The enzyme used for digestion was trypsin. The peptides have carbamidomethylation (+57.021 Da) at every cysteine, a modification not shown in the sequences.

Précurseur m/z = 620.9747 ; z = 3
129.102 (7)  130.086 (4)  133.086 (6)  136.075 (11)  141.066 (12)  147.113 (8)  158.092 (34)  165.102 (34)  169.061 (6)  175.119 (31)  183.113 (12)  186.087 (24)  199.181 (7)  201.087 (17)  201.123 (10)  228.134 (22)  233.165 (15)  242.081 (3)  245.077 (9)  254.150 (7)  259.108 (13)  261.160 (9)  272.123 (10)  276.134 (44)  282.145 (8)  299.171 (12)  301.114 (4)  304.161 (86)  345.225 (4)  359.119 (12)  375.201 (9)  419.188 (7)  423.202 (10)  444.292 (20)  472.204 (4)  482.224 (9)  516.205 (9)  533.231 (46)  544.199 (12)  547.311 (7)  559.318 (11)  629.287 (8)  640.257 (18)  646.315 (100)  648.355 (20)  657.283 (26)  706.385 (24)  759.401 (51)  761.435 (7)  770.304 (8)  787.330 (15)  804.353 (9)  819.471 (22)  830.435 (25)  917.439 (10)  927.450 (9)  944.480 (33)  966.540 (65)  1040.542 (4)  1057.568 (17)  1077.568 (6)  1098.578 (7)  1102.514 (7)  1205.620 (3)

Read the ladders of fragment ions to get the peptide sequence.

For precursor m/z 620.9747 and charge 3+: neutral mass 1859.902 Da.

y-ion ladder, read starting at the C-terminus, from H2O plus a proton (19.018):
y1 175.119: +156.101 = R
y2 304.161: +129.042 = E
y3 419.188: +115.027 = D
y4 533.231: +114.043 = N
y5 646.315: +113.084 = L/I
y6 759.401: +113.086 = L/I
y7 830.435: +71.034 = A
y8 944.480: +114.045 = N
y9 1057.568: +113.088 = L/I
From the last y ion to the whole peptide (MH+): 803.34 = an unread stretch

The b ions, taken from the N-terminus, build up from a proton (1.007):
b2 186.087: +185.080 = maybe A + N, or G + Q; order not shown
b3 301.114: +115.027 = D
b5 544.199: +243.085 = maybe D + Q, or E + N, or G + W; order not shown
b6 657.283: +113.084 = L/I
b7 804.353: +147.070 = F
b8 917.439: +113.086 = L/I
b10 1102.514: +185.075 = maybe A + N, or G + Q; order not shown

What the steps support is <185.080>D<243.085>LFLNALLNDER; they leave the rest open. Each L may be isoleucine.

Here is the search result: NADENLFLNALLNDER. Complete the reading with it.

185.080 = NA (calculated 185.080)
243.085 = EN (calculated 243.086)
Total: 1859.901 Da calculated, 1859.902 Da from the precursor.

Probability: 99%
Explained peaks:
- 175.12: y1
- 304.16: y2
- 419.19: y3
- 533.23: y4
- 646.32: y5
- 759.40: y6
- 830.44: y7
- 944.48: y8
- 1057.57: y9
- 186.09: b2
- 301.11: b3
- 544.20: b5
- 657.28: b6
- 804.35: b7
- 917.44: b8
- 1102.51: b10
- 516.21: y4-NH3
- 629.29: y5-NH3
- 927.45: y8-NH3
- 1040.54: y9-NH3
- 169.06: b2-NH3
- 640.26: b6-NH3
- 787.33: b7-NH3
- 158.09: a2
- 228.13: int. NL
- 233.17: int. LF-CO
- 245.08: int. DE
- 261.16: int. LF
- 299.17: int. LNA
- 359.12: int. DEN
- 375.20: int. NLF
- 472.20: int. DENL
Further peaks fit a co-eluting peptide: FQFLFDVGLR (2+, m/z 621.34): b2 276.13, y3 345.23, b3 423.20, y4 444.29, y5 559.32, y6 706.39, y7 819.47, y8 966.54